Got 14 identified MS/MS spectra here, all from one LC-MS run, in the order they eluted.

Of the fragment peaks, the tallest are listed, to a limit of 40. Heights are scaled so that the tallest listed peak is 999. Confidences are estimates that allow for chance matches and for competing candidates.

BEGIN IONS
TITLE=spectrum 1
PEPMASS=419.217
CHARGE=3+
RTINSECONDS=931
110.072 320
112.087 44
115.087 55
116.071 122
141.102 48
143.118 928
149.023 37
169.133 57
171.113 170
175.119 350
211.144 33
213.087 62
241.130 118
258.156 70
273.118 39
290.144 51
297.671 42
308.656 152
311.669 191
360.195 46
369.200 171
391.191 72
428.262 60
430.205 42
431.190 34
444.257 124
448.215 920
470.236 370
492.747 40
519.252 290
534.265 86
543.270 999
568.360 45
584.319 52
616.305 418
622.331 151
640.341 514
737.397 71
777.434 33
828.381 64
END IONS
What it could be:
1. GLTRPDPAGTDR, very high
PTMs: none; Calculated monoisotopic mass: 1254.6317 Da; Matched intensity: 86%; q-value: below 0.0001; Measured neutral mass: 1254.629 Da; Order not shown by the fragments: G1-L2, P5-D6
Fragment ions:
imm(R-NH3): 112.087
a2: 143.118
b2: 171.113
y1: 175.119
PD internal: 213.087
TR internal: 258.156
y2-NH3: 273.118
y2: 290.144
y6^2+: 308.656
b6-H2O^2+: 311.669
b7-H2O^2+: 360.195
b7^2+: 369.200
y3: 391.191
b4: 428.262
y4-H2O: 430.205
y4-NH3: 431.190
y4: 448.215
TRPD internal: 470.236
y9^2+: 492.747
y5: 519.252
y10-H2O^2+: 534.265
y10^2+: 543.270
y6: 616.305
b6-H2O: 622.331
b6: 640.341
b7: 737.397
y8: 828.381

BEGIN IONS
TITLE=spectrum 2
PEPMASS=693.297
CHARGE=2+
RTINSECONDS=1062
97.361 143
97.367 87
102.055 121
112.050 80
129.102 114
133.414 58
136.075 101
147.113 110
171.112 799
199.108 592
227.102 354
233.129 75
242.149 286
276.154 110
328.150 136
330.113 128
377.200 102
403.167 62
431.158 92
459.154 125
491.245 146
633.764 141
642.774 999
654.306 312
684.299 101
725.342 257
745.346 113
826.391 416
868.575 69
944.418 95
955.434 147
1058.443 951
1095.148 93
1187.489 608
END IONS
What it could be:
1. TPECETAYNTEK, high
Measured neutral mass: 1384.579 Da
Fragment ions:
imm(E): 102.055
y1-H2O: 129.102
imm(Y): 136.075
y1: 147.113
a2: 171.112
b2: 199.108
PE internal: 227.102
y2: 276.154
b3: 328.150
PEC internal: 330.113
y3: 377.200
b4: 431.158
PECE internal: 459.154
y4: 491.245
y11-H2O^2+: 633.764
y11^2+: 642.774
y5: 654.306
prec-H2O^2+: 684.299
y6: 725.342
y7: 826.391
y8: 955.434
y9: 1058.443
y10: 1187.489

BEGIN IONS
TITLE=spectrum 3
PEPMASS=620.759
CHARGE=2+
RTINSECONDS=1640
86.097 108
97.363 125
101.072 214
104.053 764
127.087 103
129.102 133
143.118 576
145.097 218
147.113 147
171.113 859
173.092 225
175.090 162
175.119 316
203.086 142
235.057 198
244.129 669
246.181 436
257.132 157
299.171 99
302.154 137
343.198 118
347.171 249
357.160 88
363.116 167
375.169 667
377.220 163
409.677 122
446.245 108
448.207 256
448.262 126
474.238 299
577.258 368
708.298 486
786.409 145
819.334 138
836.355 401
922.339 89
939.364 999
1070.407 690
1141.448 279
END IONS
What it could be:
1. VAMCQMETGDR, high
Measured neutral mass: 1239.503 Da
Fragment ions:
imm(Q): 101.072
imm(M): 104.053
a2: 143.118
b2: 171.113
AM-CO internal: 175.090
y1: 175.119
AM internal: 203.086
MC internal: 235.057
b3: 302.154
y3: 347.171
MCQ internal: 363.116
y7-H2O^2+: 409.677
y5: 577.258
y6: 708.298
y7-NH3: 819.334
y7: 836.355
y8-NH3: 922.339
y8: 939.364
y9: 1070.407
y10: 1141.448

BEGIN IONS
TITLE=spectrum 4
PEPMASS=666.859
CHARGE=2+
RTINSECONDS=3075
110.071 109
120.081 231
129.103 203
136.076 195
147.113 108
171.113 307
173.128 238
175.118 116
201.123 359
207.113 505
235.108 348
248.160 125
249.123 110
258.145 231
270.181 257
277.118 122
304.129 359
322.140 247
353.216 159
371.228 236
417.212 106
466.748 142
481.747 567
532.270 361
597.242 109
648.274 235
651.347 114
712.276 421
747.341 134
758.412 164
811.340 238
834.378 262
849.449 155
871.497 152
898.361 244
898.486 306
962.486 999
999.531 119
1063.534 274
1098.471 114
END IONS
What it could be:
1. LGVTPDM(ox)ELLTK, high
PTMs: oxidation on M7; Calculated monoisotopic mass: 1331.7007 Da; Matched intensity: 43%; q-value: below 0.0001; Measured neutral mass: 1331.703 Da; Order not shown by the fragments: L1-G2, P5-L10
Fragment ions:
y1-H2O: 129.103
y1: 147.113
b2: 171.113
y2: 248.160
GVT internal: 258.145
b3: 270.181
b4-H2O: 353.216
b4: 371.228
y8^2+: 481.747
y9^2+: 532.270
y8-CH4SO: 898.486
y8: 962.486
y9-CH4SO: 999.531
y9: 1063.534

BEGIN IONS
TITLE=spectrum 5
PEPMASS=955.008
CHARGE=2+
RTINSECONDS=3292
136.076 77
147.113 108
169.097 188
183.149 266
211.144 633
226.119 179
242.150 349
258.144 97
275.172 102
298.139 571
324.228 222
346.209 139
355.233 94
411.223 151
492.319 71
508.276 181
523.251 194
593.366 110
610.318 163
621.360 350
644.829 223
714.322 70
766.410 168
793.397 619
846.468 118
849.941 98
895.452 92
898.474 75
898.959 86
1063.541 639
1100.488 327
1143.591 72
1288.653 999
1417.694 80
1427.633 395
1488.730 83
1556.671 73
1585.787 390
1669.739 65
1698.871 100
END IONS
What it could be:
1. LPLPAEPQPAEGVTYAQK, very high
PTMs: none; Calculated monoisotopic mass: 1907.9993 Da; Matched intensity: 83%; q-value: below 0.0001; Measured neutral mass: 1908.001 Da; Order not shown by the fragments: P7-Q8, P9-A10, G12-V13, T14-Y15
Fragment ions:
imm(Y): 136.076
y1: 147.113
PA internal: 169.097
a2: 183.149
b2: 211.144
PQ internal: 226.119
y2-NH3: 258.144
y2: 275.172
PAE internal: 298.139
b3: 324.228
y3: 346.209
LPAE internal: 411.223
b5: 492.319
PLPAE internal: 508.276
PAEPQ internal: 523.251
a6: 593.366
y5: 610.318
b6: 621.360
y12^2+: 644.829
y7: 766.410
y15^2+: 793.397
b8: 846.468
y16^2+: 849.941
y8: 895.452
y17^2+: 898.474
y10: 1063.541
y12: 1288.653
y13: 1417.694
y14: 1488.730
y15: 1585.787
y16: 1698.871
Likely interfering peptide: LQIEPTEPGEGYSFESK, 2+, precursor 955.95. Ions: b2 242.150, b3 355.233, y10 1100.488, y13 1427.633, y14 1556.671

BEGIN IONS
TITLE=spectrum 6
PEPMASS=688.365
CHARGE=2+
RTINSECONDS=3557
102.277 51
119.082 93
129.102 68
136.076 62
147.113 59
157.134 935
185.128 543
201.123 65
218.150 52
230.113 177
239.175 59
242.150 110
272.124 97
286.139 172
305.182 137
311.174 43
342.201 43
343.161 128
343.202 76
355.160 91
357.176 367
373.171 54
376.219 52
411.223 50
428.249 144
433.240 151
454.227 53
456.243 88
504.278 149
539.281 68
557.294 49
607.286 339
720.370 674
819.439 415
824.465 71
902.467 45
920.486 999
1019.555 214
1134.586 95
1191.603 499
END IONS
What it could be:
1. ALGDVTVLCAGASAK, high
Measured neutral mass: 1374.715 Da
Fragment ions:
y1-H2O: 129.102
y1: 147.113
a2: 157.134
b2: 185.128
y2-NH3: 201.123
y2: 218.150
ASA internal: 230.113
b3: 242.150
GDV internal: 272.124
LGD internal: 286.139
y3: 305.182
b4: 357.176
GDVT internal: 373.171
y4: 376.219
a5: 428.249
y5: 433.240
b5: 456.243
y6: 504.278
b6-H2O: 539.281
b6: 557.294
y7: 607.286
y8: 720.370
y9: 819.439
y10-H2O: 902.467
y10: 920.486
y11: 1019.555
y12: 1134.586
y13: 1191.603

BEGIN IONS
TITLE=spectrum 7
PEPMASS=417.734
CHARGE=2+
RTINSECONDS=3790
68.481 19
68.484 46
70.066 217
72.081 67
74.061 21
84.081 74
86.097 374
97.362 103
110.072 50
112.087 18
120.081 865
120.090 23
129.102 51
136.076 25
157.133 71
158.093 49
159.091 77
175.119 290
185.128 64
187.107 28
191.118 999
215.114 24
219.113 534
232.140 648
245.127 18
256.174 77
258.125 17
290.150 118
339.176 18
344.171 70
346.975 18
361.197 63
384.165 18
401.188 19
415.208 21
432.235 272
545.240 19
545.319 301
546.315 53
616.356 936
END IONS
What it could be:
1. AFALAWR, very high
PTMs: none; Calculated monoisotopic mass: 833.4548 Da; Matched intensity: 76%; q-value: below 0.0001; Measured neutral mass: 833.453 Da; Order not shown by the fragments: A1-F2
Fragment ions:
imm(L/I): 86.097
imm(R-NH3): 112.087
imm(F): 120.081
AL-CO internal: 157.133
y1-NH3: 158.093
imm(W): 159.091
y1: 175.119
AL internal: 185.128
a2: 191.118
b2: 219.113
AW internal: 258.125
b3: 290.150
y2-NH3: 344.171
y2: 361.197
y3-NH3: 415.208
y3: 432.235
y4: 545.319
y5: 616.356

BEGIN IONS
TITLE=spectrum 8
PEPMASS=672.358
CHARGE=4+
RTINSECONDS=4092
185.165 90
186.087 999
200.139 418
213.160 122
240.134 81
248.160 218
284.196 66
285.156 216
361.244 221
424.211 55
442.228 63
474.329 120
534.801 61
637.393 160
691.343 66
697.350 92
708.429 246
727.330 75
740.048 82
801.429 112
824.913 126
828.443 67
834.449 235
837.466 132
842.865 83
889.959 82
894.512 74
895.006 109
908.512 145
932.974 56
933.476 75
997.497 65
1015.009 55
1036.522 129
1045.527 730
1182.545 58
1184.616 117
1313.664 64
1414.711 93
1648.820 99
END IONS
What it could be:
1. GQVLAKPGSVTPHTEFEAEAYILTK, very high
PTMs: none; Calculated monoisotopic mass: 2685.4014 Da; Matched intensity: 84%; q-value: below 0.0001; Measured neutral mass: 2685.403 Da; Order not shown by the fragments: G1-Q2, L4-A5, P7-T11, P12-H13, F16-E17, T24-K25
Fragment ions:
VL-CO internal: 185.165
b2: 186.087
AK internal: 200.139
VL internal: 213.160
y2: 248.160
VLA internal: 284.196
b3: 285.156
y3: 361.244
PGSVT internal: 442.228
y4: 474.329
y5: 637.393
y19^3+: 697.350
y6: 708.429
y20^3+: 740.048
y22^3+: 801.429
y14^2+: 824.913
y23^3+: 834.449
y7: 837.466
b17^2+: 889.959
y8: 908.512
y19-H2O^2+: 1036.522
y19^2+: 1045.527
y10: 1184.616
y11: 1313.664
y12: 1414.711
y14: 1648.820

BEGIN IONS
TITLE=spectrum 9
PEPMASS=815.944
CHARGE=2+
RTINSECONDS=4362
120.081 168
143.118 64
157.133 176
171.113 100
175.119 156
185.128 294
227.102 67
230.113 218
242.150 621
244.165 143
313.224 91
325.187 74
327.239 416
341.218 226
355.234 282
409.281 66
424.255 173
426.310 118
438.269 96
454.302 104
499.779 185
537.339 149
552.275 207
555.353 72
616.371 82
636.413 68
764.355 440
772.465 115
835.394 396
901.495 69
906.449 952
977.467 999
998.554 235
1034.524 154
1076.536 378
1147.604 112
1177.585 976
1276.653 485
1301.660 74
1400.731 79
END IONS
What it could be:
1. LAGLVTVAAAPDFTER, very high
PTMs: none; Calculated monoisotopic mass: 1629.8726 Da; Matched intensity: 70%; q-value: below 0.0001; Measured neutral mass: 1629.873 Da; Order not shown by the fragments: L1-A2, P11-D12, F13-E15
Fragment ions:
imm(F): 120.081
GL-CO internal: 143.118
a2: 157.133
GL internal: 171.113
y1: 175.119
b2: 185.128
b3: 242.150
a4: 327.239
AGLV internal: 341.218
b4: 355.234
a5: 426.310
b5: 454.302
b6-H2O: 537.339
y4: 552.275
b6: 555.353
b7-H2O: 636.413
y6: 764.355
y7: 835.394
y9: 977.467
y10: 1076.536
y11: 1177.585
y12: 1276.653

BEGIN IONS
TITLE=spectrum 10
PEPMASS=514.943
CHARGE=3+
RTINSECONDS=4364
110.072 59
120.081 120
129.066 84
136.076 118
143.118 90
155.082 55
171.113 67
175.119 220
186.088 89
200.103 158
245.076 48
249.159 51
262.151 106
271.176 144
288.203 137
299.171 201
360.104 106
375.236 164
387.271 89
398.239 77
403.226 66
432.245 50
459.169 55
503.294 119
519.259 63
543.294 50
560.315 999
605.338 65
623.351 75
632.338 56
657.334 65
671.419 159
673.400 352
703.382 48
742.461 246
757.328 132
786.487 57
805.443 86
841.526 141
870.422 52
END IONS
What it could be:
1. AGAVVDEDLLGQLSR, very high
PTMs: none; Calculated monoisotopic mass: 1541.8049 Da; Matched intensity: 63%; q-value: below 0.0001; Measured neutral mass: 1541.807 Da; Order not shown by the fragments: A1-G2, D6-D8
Fragment ions:
b2: 129.066
AV-CO internal: 143.118
AV internal: 171.113
y1: 175.119
GQ internal: 186.088
b3: 200.103
DE internal: 245.076
y2: 262.151
a4: 271.176
b4: 299.171
DED internal: 360.104
y3: 375.236
b5: 398.239
VDED internal: 459.169
y4: 503.294
y5-NH3: 543.294
y5: 560.315
y6: 673.400
y7: 786.487
b9: 870.422
Likely interfering peptide: LYGGQLAVAGNIIVR, 3+, precursor 515.30. Ions: y3 387.271, b5 519.259, b6 632.338, y6 671.419, b7 703.382, y7 742.461, y8 841.526

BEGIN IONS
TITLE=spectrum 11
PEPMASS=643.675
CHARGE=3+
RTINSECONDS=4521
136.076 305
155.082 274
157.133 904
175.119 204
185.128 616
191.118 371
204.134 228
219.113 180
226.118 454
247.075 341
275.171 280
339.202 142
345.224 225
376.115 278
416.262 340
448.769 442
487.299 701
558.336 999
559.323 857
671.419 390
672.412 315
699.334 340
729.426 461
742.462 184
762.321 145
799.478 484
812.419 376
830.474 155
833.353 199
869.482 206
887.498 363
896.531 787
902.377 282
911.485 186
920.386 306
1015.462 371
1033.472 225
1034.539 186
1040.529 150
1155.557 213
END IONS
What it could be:
1. AFYDQHASIPGALAAAGLR, high
PTMs: none; Calculated monoisotopic mass: 1927.9904 Da; Matched intensity: 66%; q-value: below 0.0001; Measured neutral mass: 1928.003 Da; Order not shown by the fragments: A1-F2, Y3-H6, G17-L18
Fragment ions:
imm(Y): 136.076
PG internal: 155.082
AL-CO internal: 157.133
y1: 175.119
AL internal: 185.128
a2: 191.118
b2: 219.113
PGA internal: 226.118
IPGA internal: 339.202
y3: 345.224
y4: 416.262
y10^2+: 448.769
y5: 487.299
y6: 558.336
y7: 671.419
y8: 742.462
b6: 762.321
y9: 799.478
b7: 833.353
y10: 896.531
b8-H2O: 902.377
b8: 920.386
b9-H2O: 1015.462
b9: 1033.472
Likely interfering peptide: MDEVIFEEFK, 2+, precursor 643.80. Ions: b2 247.075, b3 376.115, y5 699.334, y6 812.419, y7 911.485, y8 1040.529, y9 1155.557

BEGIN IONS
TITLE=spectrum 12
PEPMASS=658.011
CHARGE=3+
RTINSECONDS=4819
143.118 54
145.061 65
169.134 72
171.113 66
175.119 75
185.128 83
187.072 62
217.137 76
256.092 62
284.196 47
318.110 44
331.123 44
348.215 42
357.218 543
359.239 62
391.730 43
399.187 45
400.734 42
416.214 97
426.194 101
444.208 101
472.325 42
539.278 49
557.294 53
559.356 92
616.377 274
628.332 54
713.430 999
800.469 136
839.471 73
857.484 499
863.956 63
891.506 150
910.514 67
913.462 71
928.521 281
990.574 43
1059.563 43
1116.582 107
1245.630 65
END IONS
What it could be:
1. GSEGLIAVEGMAGSPGSLALR, very high
PTMs: none; Calculated monoisotopic mass: 1971.0095 Da; Matched intensity: 91%; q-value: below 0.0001; Measured neutral mass: 1971.011 Da; Order not shown by the fragments: G1-S2, E3-G4, A19-L20
Fragment ions:
GL-CO internal: 143.118
b2: 145.061
GL internal: 171.113
y1: 175.119
IA internal: 185.128
EG internal: 187.072
b3-H2O: 256.092
GLI internal: 284.196
EGM internal: 318.110
b4: 331.123
y7-H2O^2+: 348.215
y7^2+: 357.218
y3: 359.239
y8-H2O^2+: 391.730
y8^2+: 400.734
a5: 416.214
b5-H2O: 426.194
b5: 444.208
y4: 472.325
b6-H2O: 539.278
b6: 557.294
y5: 559.356
y6: 616.377
b7: 628.332
y7: 713.430
y8: 800.469
y9-H2O: 839.471
y9: 857.484
y10-H2O: 910.514
b10: 913.462
y10: 928.521
y11: 1059.563
y12: 1116.582
y13: 1245.630

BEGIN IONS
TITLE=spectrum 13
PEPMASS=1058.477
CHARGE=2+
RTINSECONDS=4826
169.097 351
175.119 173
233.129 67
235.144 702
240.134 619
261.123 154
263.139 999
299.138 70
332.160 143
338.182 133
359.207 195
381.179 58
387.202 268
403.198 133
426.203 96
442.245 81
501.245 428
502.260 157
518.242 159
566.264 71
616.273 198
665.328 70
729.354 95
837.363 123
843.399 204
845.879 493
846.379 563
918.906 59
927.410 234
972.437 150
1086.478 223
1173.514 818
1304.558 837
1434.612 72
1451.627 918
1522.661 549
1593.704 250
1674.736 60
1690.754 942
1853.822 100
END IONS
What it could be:
1. VYYPAAFMSNENLDYYR, very high
PTMs: none; Calculated monoisotopic mass: 2114.9408 Da; Matched intensity: 94%; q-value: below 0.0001; Measured neutral mass: 2114.939 Da; Order not shown by the fragments: V1-Y2
Fragment ions:
PA internal: 169.097
y1: 175.119
YP-CO internal: 233.129
a2: 235.144
PAA internal: 240.134
YP internal: 261.123
b2: 263.139
YPA internal: 332.160
y2: 338.182
PAAF internal: 387.202
YPAA internal: 403.198
b3: 426.203
y3: 501.245
PAAFM internal: 518.242
y4: 616.273
b6: 665.328
y5: 729.354
y14-NH3^2+: 837.363
y6: 843.399
y14^2+: 845.879
y14^2+ isotope: 846.379
y15-NH3^2+: 918.906
y15^2+: 927.410
y7: 972.437
y8: 1086.478
y9: 1173.514
y10: 1304.558
y11: 1451.627
y12: 1522.661
y13: 1593.704
y14: 1690.754
y15: 1853.822

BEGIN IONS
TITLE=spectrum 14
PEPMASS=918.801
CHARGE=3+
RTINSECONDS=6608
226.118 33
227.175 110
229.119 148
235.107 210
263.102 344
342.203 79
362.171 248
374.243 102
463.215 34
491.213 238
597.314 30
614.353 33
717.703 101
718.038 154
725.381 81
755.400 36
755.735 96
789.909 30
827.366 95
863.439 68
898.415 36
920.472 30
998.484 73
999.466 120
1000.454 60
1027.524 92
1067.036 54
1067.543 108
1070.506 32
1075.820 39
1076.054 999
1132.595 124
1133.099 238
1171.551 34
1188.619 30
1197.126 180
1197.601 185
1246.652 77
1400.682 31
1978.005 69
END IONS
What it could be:
1. DFVELPSQLFEHWLERPEVLDR, high
PTMs: none; Calculated monoisotopic mass: 2753.3813 Da; Matched intensity: 68%; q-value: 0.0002; Measured neutral mass: 2753.381 Da; Order not shown by the fragments: D1-F2, S7-L9, H12-R22
Fragment ions:
VE internal: 229.119
a2: 235.107
b2: 263.102
VEL internal: 342.203
b3: 362.171
a4: 463.215
b4: 491.213
y11^2+: 725.381
y12^2+: 789.909
y13^2+: 863.439
y16^2+: 1027.524
y17-NH3^2+: 1067.543
y17^2+: 1076.054
y18^2+: 1132.595
y18^2+ isotope: 1133.099
y19^2+: 1197.126
y20^2+: 1246.652

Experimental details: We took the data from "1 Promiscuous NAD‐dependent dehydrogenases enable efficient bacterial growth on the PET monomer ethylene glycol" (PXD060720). Species: Paracoccus denitrificans SD1. Enzymatic digestion was performed using trypsin. Recorded with HCD fragmentation (instrument: Orbitrap Exploris 480).